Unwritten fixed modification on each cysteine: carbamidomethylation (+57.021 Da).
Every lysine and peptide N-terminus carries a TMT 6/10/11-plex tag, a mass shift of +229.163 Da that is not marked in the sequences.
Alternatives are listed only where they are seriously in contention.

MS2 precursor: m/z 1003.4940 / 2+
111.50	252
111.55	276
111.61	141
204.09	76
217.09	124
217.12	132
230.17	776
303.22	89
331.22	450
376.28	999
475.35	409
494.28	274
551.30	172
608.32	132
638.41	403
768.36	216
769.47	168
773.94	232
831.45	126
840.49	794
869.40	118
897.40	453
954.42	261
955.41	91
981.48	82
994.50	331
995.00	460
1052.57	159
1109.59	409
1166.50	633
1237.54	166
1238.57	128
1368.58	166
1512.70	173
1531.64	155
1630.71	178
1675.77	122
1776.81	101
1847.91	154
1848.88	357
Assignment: TYGGCEGPDAMYVK
Confidence: 99%
Mods: only the fixed ones; Theoretical neutral mass: 2004.9691 Da; Error: +2.2 ppm; Explained intensity: 70%; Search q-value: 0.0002
Peak identities: 376.28 y1; 475.35 y2; 638.41 y3; 840.49 y5; 1052.57 y7; 1109.59 y8; 1512.70 y12; 1675.77 y13; 331.22 b1; 494.28 b2; 551.30 b3; 608.32 b4; 768.36 b5; 897.40 b6; 954.42 b7; 1166.50 b9; 1237.54 b10; 1368.58 b11; 1531.64 b12; 1630.71 b13; 303.22 a1; 869.40 a6; 230.17 tag ion

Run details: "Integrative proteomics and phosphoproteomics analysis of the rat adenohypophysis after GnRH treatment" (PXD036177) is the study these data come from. The origin of the sample is Rattus norvegicus. Sample details: material: adenohypophysis; multiplexed conditions: negative control and GnRH (gonadorelin) treated. Digestion: trypsin. These are HCD spectra acquired on Q Exactive HF.